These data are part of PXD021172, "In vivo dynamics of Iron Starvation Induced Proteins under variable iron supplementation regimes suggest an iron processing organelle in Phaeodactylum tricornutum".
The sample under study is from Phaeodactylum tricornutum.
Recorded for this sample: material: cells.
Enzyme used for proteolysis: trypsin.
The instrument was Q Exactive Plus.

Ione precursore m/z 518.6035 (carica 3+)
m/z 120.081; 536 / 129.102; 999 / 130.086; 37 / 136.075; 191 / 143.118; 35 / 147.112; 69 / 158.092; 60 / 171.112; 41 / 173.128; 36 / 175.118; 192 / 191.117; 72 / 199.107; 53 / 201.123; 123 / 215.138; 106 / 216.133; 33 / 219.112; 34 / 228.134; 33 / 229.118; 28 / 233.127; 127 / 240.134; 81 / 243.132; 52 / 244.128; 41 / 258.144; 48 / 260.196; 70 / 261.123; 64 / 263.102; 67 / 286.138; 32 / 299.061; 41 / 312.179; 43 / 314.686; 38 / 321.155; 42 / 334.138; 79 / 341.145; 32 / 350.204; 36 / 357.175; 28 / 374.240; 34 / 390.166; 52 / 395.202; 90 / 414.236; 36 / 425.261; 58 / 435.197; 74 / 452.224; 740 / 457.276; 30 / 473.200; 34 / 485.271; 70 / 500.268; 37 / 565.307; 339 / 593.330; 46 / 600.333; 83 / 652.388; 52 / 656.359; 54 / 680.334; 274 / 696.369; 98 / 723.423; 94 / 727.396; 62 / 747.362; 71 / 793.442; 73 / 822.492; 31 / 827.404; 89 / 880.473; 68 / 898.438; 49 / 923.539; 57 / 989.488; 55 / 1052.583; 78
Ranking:
1) LEKEGVAFDIGGYR - 0.99
Molecular formula: C70H108N18O22; Precursor error: +0.1 ppm; Backbone bonds with an ion: 9 of 13; Species: Phaeodactylum tricornutum
What each peak is: 175.12 y1, 395.20 y3, 452.22 y4, 565.31 y5, 680.33 y6, 827.40 y7, 898.44 y8, 243.13 b2, 500.27 b4, 656.36 b6, 727.40 b7, 989.49 b9, 158.09 y1-17, 321.16 y2-17, 435.20 y4-17, 215.14 a2, 143.12 internal-VA-28, 171.11 internal-VA, 191.12 internal-AF-28, 201.12 internal-DI-28, 219.11 internal-AF, 228.13 internal-GVA, 229.12 internal-DI, 240.13 internal-EK-18, 258.14 internal-EK, 263.10 internal-FD, 286.14 internal-EGV, 334.14 internal-AFD, 357.18 internal-EGVA, 414.24 internal-KEGV, 120.08 imm F, 136.08 imm Y
Likely co-fragmented peptide: LKPYETVANLIHR [z=3] - 312.18 y2, 425.26 y3, 652.39 y5, 723.42 y6, 822.49 y7, 923.54 y8, 1052.58 y9